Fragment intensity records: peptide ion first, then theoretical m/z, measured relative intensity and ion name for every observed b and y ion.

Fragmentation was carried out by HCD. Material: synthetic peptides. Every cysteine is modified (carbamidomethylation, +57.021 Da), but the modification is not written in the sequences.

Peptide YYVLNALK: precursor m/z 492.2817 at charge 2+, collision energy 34
147.113: 41 y1+;
260.197: 24 y2+;
327.134: 29 b2+;
331.234: 20 y3+;
445.277: 33 y4+;
558.361: 54 y5+;
657.429: 100 y6+;
820.493: 37 y7+

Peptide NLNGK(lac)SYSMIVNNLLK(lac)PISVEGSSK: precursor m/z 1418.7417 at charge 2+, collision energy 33
228.134: 10 b2+;
234.145: 3 y2+;
342.177: 5 b3+;
378.198: 11 y4+;
507.241: 16 y5+;
599.315: 6 b5+;
606.309: 4 y6+;
693.341: 28 y7+;
903.478: 100 y9+;
1103.594: 17 y10+;
1216.678: 8 y11+;
1656.917: 4 y15+

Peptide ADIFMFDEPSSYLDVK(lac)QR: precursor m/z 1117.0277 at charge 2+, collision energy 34
175.119: 35 y1+;
187.071: 10 b2+;
300.155: 33 b3+;
447.224: 15 b4+;
503.294: 10 y3+;
602.362: 38 y4+;
717.389: 8 y5+;
1080.568: 10 y8+;
1264.653: 100 y10+;
1393.696: 22 y11+;
1508.723: 32 y12+;
1655.791: 24 y13+;
1786.832: 12 y14+

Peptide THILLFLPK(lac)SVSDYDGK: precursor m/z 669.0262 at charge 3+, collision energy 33
147.113: 13 y1+;
176.603: 2 b3++;
204.134: 45 y2+;
239.114: 28 b2+;
319.161: 17 y3+;
352.198: 39 b3+;
465.282: 42 b4+;
482.225: 23 y4+;
535.754: 3 y9++;
578.366: 61 b5+;
584.280: 86 y10++;
597.251: 14 y5+;
640.822: 4 y11++;
684.284: 44 y6+;
725.434: 100 b6+;
783.352: 25 y7+;
838.519: 34 b7+;
870.384: 73 y8+;
1070.500: 23 y9+;
1167.553: 74 y10+

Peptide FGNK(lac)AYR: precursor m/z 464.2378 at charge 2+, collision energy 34
175.119: 31 y1+;
205.097: 15 b2+;
305.171: 3 y4++;
319.140: 3 b3+;
338.182: 20 y2+;
362.193: 1 y5++;
409.219: 38 y3+;
519.256: 2 b4+;
590.293: 1 b5+;
609.336: 24 y4+;
723.378: 38 y5+;
780.400: 100 y6+

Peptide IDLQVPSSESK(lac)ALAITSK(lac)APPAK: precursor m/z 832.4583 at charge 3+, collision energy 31
147.113: 20 y1+;
218.150: 3 y2+;
229.118: 19 b2+;
242.150: 14 y5++;
315.203: 14 y3+;
342.202: 8 b3+;
342.208: 8 y6++;
385.724: 1 y7++;
412.255: 100 y4+;
436.248: 2 y8++;
470.261: 18 b4+;
483.293: 15 y5+;
492.790: 1 y9++;
569.329: 31 b5+;
664.341: 2 b12++;
683.409: 3 y6+;
720.883: 1 b13++;
770.441: 11 y7+;
828.464: 2 y15++;
840.446: 4 b8+;
871.488: 25 y8+;
906.983: 1 b17++;
964.023: 1 y18++;
969.489: 4 b9+;
984.572: 18 y9+;
1055.609: 18 y10+;
1091.086: 3 b20++;
1139.612: 3 b21++;
1168.694: 7 y11+;
1239.731: 1 y12+;
1327.674: 6 b12+;
1440.758: 2 b13+;
1511.795: 1 b14+

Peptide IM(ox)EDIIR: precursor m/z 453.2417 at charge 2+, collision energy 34
175.119: 100 y1+;
261.127: 10 b2+;
288.203: 24 y2+;
401.287: 23 y3+;
516.314: 17 y4+;
645.357: 40 y5+;
792.392: 20 y6+

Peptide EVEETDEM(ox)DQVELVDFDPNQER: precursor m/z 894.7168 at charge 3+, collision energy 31
175.119: 25 y1+;
229.118: 13 b2+;
304.162: 9 y2+;
322.162: 6 y5++;
358.161: 9 b3+;
432.220: 2 y3+;
487.203: 4 b4+;
510.723: 2 y8++;
546.263: 5 y4+;
560.257: 3 y9++;
643.316: 100 y5+;
703.278: 2 b6+;
758.343: 15 y6+;
832.321: 7 b7+;
852.397: 3 y14++;
905.411: 9 y7+;
979.356: 3 b8+;
1020.438: 32 y8+;
1094.383: 4 b9+;
1119.506: 13 y9+;
1222.442: 4 b10+;
1232.591: 7 y10+;
1321.510: 4 b11+;
1361.633: 4 y11+;
1450.553: 1 b12+;
1460.702: 1 y12+

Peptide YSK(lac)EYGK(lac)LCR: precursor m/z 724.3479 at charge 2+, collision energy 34
175.119: 100 y1+;
251.103: 19 b2+;
434.721: 12 y6++;
451.219: 18 b3+;
580.261: 9 b4+;
705.371: 22 y5+

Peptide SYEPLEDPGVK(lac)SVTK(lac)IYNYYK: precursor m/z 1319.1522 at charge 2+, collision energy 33
147.113: 28 y1+;
251.103: 77 b2+;
310.176: 58 y2+;
380.145: 25 b3+;
473.239: 42 y3+;
477.198: 22 b4+;
587.282: 60 y4+;
590.282: 22 b5+;
719.325: 12 b6+;
750.346: 100 y5+;
834.352: 14 b7+;
863.430: 53 y6+;
902.480: 73 y14++;
1063.546: 36 y7+;
1129.583: 16 y18++;
1164.594: 69 y8+;
1263.662: 27 y9+;
1350.694: 84 y10+;
1550.810: 52 y11+;
1706.900: 14 y13+;
1803.953: 77 y14+;
1918.980: 17 y15+

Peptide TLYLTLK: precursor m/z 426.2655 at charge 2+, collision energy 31
147.113: 30 y1+;
215.139: 36 b2+;
260.197: 18 y2+;
319.200: 3 y5++;
361.245: 26 y3+;
378.202: 19 b3+;
474.329: 13 y4+;
491.286: 2 b4+;
592.334: 2 b5+;
637.392: 100 y5+;
750.476: 14 y6+

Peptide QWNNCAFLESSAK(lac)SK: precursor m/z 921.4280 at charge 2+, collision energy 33
147.113: 10 y1+;
234.145: 42 y2+;
315.145: 24 b2+;
429.188: 11 b3+;
434.261: 58 y3+;
461.248: 2 y8++;
505.298: 29 y4+;
543.231: 13 b4+;
592.330: 35 y5+;
679.362: 81 y6+;
703.262: 1 b5+;
808.405: 77 y7+;
921.489: 100 y8+;
1068.557: 84 y9+;
1139.594: 58 y10+